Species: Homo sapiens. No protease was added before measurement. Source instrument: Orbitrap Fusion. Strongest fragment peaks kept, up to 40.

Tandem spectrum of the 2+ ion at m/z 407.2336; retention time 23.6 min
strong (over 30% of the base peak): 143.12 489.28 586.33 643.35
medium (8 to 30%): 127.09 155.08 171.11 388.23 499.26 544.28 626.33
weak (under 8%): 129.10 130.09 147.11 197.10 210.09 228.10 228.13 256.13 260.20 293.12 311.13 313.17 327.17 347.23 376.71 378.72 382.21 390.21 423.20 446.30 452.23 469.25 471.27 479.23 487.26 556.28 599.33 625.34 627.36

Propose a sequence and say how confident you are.
AVGPTGRGV
Est. probability: 99%

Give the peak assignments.
643.35 [y7], 489.28 [y5], 143.12 [a2], 586.33 [y6], 388.23 [y4], 171.11 [b2], 127.09 [int(GP-CO)], 626.33 [y7-NH3], 155.08 [int(GP)], 469.25 [int(PTGRG)], 625.34 [y7-H2O], 471.27 [y5-H2O], 256.13 [int(GPT)], 228.13 [b3], 313.17 [y7-H2O(2+)]